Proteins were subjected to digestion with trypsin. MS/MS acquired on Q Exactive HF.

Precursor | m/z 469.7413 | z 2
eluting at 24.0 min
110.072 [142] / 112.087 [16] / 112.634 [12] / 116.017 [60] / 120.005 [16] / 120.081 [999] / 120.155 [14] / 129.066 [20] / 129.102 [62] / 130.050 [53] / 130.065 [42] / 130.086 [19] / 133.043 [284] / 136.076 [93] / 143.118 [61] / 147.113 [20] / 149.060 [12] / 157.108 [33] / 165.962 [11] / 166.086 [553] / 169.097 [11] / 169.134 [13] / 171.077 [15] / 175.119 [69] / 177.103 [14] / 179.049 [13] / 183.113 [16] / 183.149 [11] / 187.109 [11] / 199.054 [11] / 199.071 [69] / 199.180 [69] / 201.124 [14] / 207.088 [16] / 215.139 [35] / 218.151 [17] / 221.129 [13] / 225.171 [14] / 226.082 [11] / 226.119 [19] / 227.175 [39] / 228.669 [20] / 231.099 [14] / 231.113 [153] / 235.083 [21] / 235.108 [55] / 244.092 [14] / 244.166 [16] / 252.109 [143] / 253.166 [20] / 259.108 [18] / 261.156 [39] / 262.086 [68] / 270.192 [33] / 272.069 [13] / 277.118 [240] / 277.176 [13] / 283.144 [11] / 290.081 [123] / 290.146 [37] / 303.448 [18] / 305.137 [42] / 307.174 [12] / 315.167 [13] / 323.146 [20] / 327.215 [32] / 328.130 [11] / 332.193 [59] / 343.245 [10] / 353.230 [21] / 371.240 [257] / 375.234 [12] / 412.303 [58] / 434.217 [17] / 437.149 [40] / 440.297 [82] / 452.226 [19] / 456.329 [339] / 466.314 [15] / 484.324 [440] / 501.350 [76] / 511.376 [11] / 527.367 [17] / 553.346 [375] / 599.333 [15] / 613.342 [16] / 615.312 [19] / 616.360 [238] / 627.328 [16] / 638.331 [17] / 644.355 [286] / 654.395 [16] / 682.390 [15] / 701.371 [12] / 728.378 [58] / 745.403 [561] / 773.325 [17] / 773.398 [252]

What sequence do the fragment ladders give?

With m/z 469.7413 and charge 2+, the precursor has a neutral mass of 937.468 Da.

b series (read from the N-terminus; start 1.007, a proton):
b2 270.192: +269.185 = a mass that would fit L/I + R
b3 371.240: +101.048 = T
b4 484.324: +113.084 = L/I
b5 644.355: +160.031 = C(+57.02)
b6 773.398: +129.043 = E
From the last b ion to the whole peptide (MH+ - H2O): 147.07 = F

From these steps alone: <gap 269.185>TLC[Carbamidomethyl]EF. Read L as L or I.

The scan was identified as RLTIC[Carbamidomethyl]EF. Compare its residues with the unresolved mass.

269.185: RL, 269.185 by calculation
Whole peptide: calculated 937.469 Da, measured 937.468.

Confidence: 95%
What each peak is:
- 166.086: y1
- 270.192: b2
- 371.240: b3
- 484.324: b4
- 644.355: b5
- 773.398: b6
- 277.118: y2-H2O
- 437.149: y3-H2O
- 253.166: b2-NH3
- 353.230: b3-H2O
- 466.314: b4-H2O
- 627.328: b5-NH3
- 343.245: a3
- 456.329: a4
- 616.360: a5
- 745.403: a6
- 215.139: LT internal
- 262.086: C[Carbamidomethyl]E-CO internal
- 272.069: C[Carbamidomethyl]E-H2O internal
- 290.081: C[Carbamidomethyl]E internal
- 112.087: imm. R-NH3
- 120.081: imm. F
- 133.043: imm. C(cam)